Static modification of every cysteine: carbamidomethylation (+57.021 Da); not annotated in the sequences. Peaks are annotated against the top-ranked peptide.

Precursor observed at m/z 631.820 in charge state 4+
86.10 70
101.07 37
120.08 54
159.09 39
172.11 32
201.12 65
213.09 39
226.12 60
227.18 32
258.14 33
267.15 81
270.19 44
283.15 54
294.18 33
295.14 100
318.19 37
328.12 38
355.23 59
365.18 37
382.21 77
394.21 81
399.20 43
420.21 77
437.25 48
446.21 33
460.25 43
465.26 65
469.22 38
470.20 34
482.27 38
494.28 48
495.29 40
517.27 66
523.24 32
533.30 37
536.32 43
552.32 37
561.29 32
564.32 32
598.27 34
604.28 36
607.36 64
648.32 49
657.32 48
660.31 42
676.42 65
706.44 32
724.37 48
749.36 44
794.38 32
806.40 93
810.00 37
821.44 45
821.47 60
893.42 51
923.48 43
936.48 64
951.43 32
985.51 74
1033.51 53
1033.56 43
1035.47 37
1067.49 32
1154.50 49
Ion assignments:
b2 295.14
y8 806.40
y5^2 267.15
b3 394.21
internal VPGQ 382.21
y4 420.21
immonium L/I 86.10
b4 465.26
immonium F 120.08
y9 893.42
y6 648.32
y12 1154.50
a4 437.25
y7 749.36
a5 536.32
internal PGQVI 495.29
y5 533.30
y5-18^2 258.14
b5 564.32
y11 1067.49
Possible sequences:
#1 FFVAVPGQVISPQSSSSGTDLTGDK [near certain, 99%]
Theoretical neutral mass: 2523.2493 Da | Backbone bonds with an ion: 12 of 24 | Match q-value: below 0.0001 | From protein: C-Jun-amino-terminal kinase-interacting protein 4 (SPAG9, O60271) | Organism: Homo sapiens | Measured neutral mass: 2523.251 Da

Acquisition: The sample originates from Homo sapiens. Tryptic digest of 4 µg cell lysate injected directly on a 2 m, 100 µm i.d. monolithic silica C18 capillary column; 8 h gradient at 500 nL/min; TripleTOF 5600; UniProt search, 1% FDR. Proteins were subjected to digestion with trypsin. Measured on TripleTOF 5600.